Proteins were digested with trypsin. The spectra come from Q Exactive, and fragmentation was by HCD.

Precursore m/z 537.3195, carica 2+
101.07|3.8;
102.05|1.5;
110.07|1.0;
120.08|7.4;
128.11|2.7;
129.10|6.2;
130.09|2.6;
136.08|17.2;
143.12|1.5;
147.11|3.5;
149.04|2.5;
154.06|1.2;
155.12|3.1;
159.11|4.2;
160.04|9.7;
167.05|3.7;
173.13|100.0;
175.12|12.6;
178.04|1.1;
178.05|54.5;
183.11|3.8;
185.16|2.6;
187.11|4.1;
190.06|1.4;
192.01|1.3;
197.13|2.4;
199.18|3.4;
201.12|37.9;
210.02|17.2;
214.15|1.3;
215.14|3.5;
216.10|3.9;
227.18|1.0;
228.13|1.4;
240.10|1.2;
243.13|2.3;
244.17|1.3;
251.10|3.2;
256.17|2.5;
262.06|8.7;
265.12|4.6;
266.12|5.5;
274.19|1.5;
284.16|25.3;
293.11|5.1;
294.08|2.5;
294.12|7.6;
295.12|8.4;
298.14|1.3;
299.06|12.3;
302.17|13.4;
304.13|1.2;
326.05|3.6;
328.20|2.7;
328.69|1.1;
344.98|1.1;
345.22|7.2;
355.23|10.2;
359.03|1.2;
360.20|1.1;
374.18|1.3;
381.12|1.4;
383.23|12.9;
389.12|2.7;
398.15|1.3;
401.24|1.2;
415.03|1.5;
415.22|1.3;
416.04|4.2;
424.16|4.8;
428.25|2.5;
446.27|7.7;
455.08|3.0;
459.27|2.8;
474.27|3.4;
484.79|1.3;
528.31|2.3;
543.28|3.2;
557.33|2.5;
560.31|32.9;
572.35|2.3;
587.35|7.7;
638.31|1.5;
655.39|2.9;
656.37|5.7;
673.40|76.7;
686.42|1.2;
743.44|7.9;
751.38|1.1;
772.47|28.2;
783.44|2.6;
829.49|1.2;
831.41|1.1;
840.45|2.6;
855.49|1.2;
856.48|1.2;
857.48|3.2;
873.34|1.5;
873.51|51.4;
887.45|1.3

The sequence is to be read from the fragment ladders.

In neutral form, the 2+ precursor at m/z 537.3195 has a mass of 1072.624 Da.

y series, read from the C-terminus, beginning at water plus a proton (19.018):
y1 175.12: +156.10 = R
y2 274.19: +99.07 = V
y3 345.22: +71.03 = A
y4 446.27: +101.05 = T
y5 560.31: +114.04 = N
y6 673.40: +113.09 = L/I
y7 772.47: +99.07 = V
y8 873.51: +101.04 = T
From the final y ion to the whole peptide (MH+): 200.12 = possibly L/I + S, or T + V

From a start of one proton (1.007), the b ions read from the N-terminal end:
b2 201.12: +200.11 = possibly L/I + S, or T + V
b3 302.17: +101.05 = T
b4 401.24: +99.07 = V

Partial sequence: {200.11}TVLNTAVR. L = Leu or Ile.

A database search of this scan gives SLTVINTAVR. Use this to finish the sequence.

200.11 Da is SL, whose residues add up to 200.116.
Peptide mass: 1072.624 Da (calculated).

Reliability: very strong
Ion assignments:
- a(2), 173.13
- y(1), 175.12
- b(2)-H2O, 183.11
- internal LT-H2O, 197.13
- b(2), 201.12
- internal LT, 215.14
- internal NT, 216.10
- internal IN, 228.13
- y(2), 274.19
- b(3)-H2O, 284.16
- b(3), 302.17
- y(3)-NH3, 328.20
- y(6)-NH3²⁺, 328.69
- y(3), 345.22
- b(4)-H2O, 383.23
- b(4), 401.24
- y(4), 446.27
- y(9)-H2O²⁺, 484.79
- prec-H2O²⁺, 528.31
- y(5)-NH3, 543.28
- y(5), 560.31
- y(6)-H2O, 655.39
- y(6)-NH3, 656.37
- y(6), 673.40
- y(7), 772.47
- y(8)-NH3, 856.48
- y(8), 873.51